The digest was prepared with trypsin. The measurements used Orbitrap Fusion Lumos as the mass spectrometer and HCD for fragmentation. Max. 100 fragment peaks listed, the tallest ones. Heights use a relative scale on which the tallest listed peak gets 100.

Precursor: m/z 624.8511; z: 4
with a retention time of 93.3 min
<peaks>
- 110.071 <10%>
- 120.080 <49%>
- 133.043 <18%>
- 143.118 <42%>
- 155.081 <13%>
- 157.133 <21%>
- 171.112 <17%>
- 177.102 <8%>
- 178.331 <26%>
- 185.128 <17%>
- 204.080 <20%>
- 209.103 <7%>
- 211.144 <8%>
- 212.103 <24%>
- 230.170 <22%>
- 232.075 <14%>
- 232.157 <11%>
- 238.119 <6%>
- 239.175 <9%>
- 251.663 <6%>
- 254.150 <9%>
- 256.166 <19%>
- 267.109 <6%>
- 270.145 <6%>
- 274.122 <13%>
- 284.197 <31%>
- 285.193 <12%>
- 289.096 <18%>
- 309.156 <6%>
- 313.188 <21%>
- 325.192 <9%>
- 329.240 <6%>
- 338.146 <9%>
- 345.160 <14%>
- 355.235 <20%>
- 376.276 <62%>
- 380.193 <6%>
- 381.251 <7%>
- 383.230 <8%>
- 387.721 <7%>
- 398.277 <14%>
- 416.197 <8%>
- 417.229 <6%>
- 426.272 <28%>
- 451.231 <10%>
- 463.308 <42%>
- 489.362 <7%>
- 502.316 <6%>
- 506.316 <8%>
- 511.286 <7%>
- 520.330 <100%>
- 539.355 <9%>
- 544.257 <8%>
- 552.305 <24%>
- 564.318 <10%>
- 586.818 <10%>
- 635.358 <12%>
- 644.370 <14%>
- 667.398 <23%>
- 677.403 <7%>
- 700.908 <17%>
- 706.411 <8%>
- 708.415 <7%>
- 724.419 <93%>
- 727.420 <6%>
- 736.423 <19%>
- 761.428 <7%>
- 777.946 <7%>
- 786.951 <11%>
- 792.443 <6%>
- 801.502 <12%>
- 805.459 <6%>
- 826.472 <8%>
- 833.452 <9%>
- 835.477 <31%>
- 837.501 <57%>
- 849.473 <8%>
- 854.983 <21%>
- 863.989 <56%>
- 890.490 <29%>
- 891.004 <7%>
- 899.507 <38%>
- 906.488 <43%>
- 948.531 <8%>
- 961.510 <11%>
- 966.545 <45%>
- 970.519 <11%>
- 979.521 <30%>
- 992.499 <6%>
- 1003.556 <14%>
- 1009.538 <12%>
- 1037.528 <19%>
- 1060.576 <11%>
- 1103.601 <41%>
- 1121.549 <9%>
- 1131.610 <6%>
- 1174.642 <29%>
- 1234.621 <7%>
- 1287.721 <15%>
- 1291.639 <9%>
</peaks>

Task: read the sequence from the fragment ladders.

The precursor is at m/z 624.8511, its charge is 4+, and its neutral mass is 2495.375 Da.

y ions, from the C-terminus, starting at water plus a proton (19.018):
y1 376.276: +357.258 = K(+229.16)
y2 463.308: +87.032 = S
y3 520.330: +57.022 = G
y4 667.398: +147.068 = F
y5 724.419: +57.021 = G
y6 837.501: +113.082 = L/I
y7 966.545: +129.044 = E
y8 1103.601: +137.056 = H
y9 1174.642: +71.041 = A
y10 1287.721: +113.079 = L/I
Step from the last y ion to MH+: 1208.66 = a gap of unknown composition

The b ladder begins at 1.007 (a proton) and is read from the N-terminus:
b2 171.112: +170.105 = a mass that would fit A + V, or G + L/I
b3 284.197: +113.085 = L/I
b4 355.235: +71.038 = A
b5 426.272: +71.037 = A
b6 539.355: +113.083 = L/I

The complement of y 1287.721 lies 670.31 from b 539.355: a gap of unknown composition

What the steps support is [170.105]LAAL[670.31]LAHELGFGSK(+229.16); they leave the rest open. L = Leu or Ile.

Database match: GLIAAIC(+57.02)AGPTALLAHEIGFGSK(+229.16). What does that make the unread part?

170.105 Da is GL, whose residues add up to 170.106.
670.31 Da is C(+57.02)AGPTAL, whose residues add up to 670.311.
Peptide mass: 2495.377 Da (calculated).

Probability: 99%
Peaks accounted for:
imm(H) 110.07
imm(F) 120.08
imm(C(cam)) 133.04
a2 143.12
GP internal 155.08
IA-CO internal 157.13
b2 171.11
IA internal 185.13
C(+57.02)A-CO internal 204.08
AH internal 209.10
cleaved tag 230.17
C(+57.02)A internal 232.08
y2++ 232.16
y3-H2O++ 251.66
IAA internal 256.17
HE internal 267.11
PTA internal 270.15
IC(+57.02) internal 274.12
b3 284.20
C(+57.02)AG internal 289.10
AHE internal 338.15
AIC(+57.02) internal 345.16
b4 355.24
y1 376.28
HEI internal 380.19
PTAL internal 383.23
a5 398.28
AAIC(+57.02) internal 416.20
b5 426.27
LAHE internal 451.23
y2 463.31
y3-H2O 502.32
y3 520.33
b6 539.36
y8++ 552.31
y10-H2O++ 635.36
y10++ 644.37
y4 667.40
y11++ 700.91
y5-H2O 706.41
y5 724.42
y12-H2O++ 727.42
y12++ 736.42
y13-H2O++ 777.95
y13++ 786.95
y14-H2O++ 826.47
y14++ 835.48
y6 837.50
y15-H2O++ 854.98
y15++ 863.99
y16++ 899.51
b10-H2O 906.49
y7-H2O 948.53
y7 966.55
y17-H2O++ 970.52
y17++ 979.52
y8 1103.60
y9 1174.64
y10 1287.72